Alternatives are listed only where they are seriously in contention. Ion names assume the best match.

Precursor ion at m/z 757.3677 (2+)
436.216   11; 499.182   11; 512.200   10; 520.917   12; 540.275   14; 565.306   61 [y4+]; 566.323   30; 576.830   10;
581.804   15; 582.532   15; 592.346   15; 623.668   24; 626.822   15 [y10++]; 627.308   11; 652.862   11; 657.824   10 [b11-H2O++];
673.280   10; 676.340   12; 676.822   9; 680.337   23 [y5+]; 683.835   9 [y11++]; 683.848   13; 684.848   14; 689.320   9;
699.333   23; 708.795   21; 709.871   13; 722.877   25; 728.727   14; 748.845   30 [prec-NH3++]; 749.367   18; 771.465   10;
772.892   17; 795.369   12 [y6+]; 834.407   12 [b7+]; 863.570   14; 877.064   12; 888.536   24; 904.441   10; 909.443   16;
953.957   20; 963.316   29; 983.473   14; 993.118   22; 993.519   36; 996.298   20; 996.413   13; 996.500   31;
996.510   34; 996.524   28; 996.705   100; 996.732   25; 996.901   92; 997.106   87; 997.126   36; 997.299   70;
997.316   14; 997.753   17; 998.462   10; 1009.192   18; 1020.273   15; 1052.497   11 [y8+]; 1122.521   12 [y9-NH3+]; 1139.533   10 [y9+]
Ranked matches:
1) FNLSKEDDVRQY, very likely, 90%
PTMs: none
Elemental formula: C66H100N18O23
Explained intensity: 15%
Bonds covered: 7 of 11
From protein: Small ribosomal subunit protein eS6 (Rps6, P62754)

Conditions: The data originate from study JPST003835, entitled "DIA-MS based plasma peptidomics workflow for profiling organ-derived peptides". The sample is from Mus musculus. Conditions of this sample: material: muscle; extract: endogenous peptide extract. Protease digestion: not performed. Measured on timsTOF HT.